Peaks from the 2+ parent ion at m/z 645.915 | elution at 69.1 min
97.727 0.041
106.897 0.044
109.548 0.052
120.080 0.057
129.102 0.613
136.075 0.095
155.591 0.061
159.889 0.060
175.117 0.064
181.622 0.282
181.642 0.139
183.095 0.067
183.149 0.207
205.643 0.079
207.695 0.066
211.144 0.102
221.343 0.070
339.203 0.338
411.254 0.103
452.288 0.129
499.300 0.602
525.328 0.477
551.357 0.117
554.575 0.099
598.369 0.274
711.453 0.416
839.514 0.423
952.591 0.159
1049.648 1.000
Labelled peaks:
y1 175.117
internal-IP-CO 183.149
internal-IP 211.144
internal-PLQ 339.203
internal-IPLQ 452.288
y4 499.300
y9^2 525.328
internal-PLQLV 551.357
y5 598.369
y6 711.453
y7 839.514
y8 952.591
y9 1049.648
Peptide: KIPLQLVPVQR
Match probability: 99%
Chemical formula: C60H107N17O14 | Share of listed intensity explained: 69% | Bond coverage: 7 of 10 | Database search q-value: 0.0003 | Order not fixed by the main ion series: K1-I2, P8-Q10

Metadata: Sample organism: Arabidopsis thaliana. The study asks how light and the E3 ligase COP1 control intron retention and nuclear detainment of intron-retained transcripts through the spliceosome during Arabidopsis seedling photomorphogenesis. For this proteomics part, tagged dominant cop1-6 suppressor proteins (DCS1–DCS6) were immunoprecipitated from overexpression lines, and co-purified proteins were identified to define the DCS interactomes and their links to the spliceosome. Sample details: genotype: DCS2 overexpression (YFP tag); treatment: immunoprecipitation bait DCS2 (YFP tag). Digestion was done with trypsin. The instrument was Orbitrap Fusion, and the fragmentation method was HCD.